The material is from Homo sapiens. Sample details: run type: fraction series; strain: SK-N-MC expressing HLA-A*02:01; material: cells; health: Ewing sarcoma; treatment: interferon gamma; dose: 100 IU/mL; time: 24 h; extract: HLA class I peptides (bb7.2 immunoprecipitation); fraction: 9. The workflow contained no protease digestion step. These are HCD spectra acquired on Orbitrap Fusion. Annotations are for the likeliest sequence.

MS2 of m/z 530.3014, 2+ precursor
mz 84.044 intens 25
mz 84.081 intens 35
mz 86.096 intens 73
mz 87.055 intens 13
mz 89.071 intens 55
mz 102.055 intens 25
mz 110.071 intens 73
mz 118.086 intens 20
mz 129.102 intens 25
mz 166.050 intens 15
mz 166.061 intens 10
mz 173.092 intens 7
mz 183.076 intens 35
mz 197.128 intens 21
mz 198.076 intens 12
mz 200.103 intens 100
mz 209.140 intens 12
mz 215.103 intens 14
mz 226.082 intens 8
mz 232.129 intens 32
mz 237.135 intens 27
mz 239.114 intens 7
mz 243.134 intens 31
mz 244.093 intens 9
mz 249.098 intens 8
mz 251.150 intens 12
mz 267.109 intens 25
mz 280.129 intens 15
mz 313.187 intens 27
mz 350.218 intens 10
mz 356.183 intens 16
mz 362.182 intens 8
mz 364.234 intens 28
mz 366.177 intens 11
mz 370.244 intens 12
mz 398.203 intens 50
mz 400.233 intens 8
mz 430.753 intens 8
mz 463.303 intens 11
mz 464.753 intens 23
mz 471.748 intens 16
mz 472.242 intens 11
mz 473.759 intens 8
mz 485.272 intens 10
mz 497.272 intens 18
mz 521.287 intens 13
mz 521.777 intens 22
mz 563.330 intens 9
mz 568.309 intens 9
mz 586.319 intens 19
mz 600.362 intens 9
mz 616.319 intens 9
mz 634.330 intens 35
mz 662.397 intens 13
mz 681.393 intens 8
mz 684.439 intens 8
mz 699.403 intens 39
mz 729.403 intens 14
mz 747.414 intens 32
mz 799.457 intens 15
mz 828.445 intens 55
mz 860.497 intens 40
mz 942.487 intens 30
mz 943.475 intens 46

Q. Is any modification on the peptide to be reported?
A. None.

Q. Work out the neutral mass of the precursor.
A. With 1.00728 as the proton mass, (m/z − 1.00728) × 2 = 1058.588 Da.

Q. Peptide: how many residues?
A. 9 residues in total.

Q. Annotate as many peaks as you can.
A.
398.203,y3
497.272,y4
634.330,y5
747.414,y6
860.497,y7
430.753,y7^2
200.103,b2
313.187,b3
563.330,b5
662.397,b6
799.457,b7
400.233,b7^2
464.753,b8^2
243.134,y2-H2O
616.319,y5-H2O
729.403,y6-H2O
183.076,b2-NH3
209.140,internal HV-CO
237.135,internal HV
239.114,internal HE-CO
249.098,internal HE-H2O
251.150,internal LH
267.109,internal HE
350.218,internal LHV
364.234,internal LLH
366.177,internal VHE
463.303,internal LLHV
84.044,Imm-E-H2O
86.096,Imm-L/I
102.055,Imm-E
110.071,Imm-H

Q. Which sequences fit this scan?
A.
1) AQLLHVHEI	99%

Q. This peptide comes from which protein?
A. Protein PHTF2 (PHTF2, Q8N3S3), residues 652 to 660.

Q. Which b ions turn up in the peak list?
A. b2, b3, b5, b6, b7 and b8.

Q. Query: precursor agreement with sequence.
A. The computed m/z is 530.3009; the error is therefore +0.9 ppm.